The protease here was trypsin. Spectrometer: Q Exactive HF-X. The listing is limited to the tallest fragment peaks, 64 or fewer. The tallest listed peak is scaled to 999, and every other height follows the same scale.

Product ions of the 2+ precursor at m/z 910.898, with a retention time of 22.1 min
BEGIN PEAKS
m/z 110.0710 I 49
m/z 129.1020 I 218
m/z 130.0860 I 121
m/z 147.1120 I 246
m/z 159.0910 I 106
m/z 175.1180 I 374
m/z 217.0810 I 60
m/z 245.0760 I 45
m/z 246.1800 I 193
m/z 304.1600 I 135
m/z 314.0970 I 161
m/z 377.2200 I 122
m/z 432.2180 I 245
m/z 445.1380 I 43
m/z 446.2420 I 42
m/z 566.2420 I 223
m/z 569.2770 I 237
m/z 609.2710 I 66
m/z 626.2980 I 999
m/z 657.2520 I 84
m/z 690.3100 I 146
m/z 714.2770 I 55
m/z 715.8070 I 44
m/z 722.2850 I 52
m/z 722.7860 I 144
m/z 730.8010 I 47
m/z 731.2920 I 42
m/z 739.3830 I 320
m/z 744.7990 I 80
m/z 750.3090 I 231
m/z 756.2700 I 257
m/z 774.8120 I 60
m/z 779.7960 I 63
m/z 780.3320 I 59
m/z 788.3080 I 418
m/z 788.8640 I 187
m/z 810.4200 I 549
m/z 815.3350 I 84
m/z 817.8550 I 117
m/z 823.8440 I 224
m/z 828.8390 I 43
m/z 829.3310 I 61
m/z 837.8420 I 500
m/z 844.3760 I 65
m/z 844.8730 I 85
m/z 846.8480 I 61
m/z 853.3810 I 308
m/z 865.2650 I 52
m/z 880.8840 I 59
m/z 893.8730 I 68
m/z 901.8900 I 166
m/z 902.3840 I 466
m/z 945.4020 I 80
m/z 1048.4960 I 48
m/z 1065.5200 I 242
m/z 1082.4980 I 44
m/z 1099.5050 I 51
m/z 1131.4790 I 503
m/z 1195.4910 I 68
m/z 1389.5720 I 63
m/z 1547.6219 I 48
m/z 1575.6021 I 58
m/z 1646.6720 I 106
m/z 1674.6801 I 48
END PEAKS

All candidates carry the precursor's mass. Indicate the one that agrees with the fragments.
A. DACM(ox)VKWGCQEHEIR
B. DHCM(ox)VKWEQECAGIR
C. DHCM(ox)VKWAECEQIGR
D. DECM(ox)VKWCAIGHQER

D
Tally of matched b and y ions: 5 for A, 4 for B, 4 for C and 16 for D.

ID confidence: confident
Marked peaks: immonium H = 110.0710, immonium W = 159.0910, y1 = 175.1180, a2 = 217.0810, b2 = 245.0760, y2 = 304.1600, y3 = 432.2180, y4 = 569.2770, y5-NH3 = 609.2710, y5 = 626.2980, b6 = 722.2850, y6 = 739.3830, b13-H2O(2+) = 750.3090, y13(2+) = 788.8640, y7 = 810.4200, b14(2+) = 823.8440, y14-H2O(2+) = 844.3760, y14-NH3(2+) = 844.8730, y14(2+) = 853.3810, p-H2O(2+) = 901.8900, p-NH3(2+) = 902.3840, y9 = 1099.5050, b10 = 1195.4910, b12 = 1389.5720, b14 = 1646.6720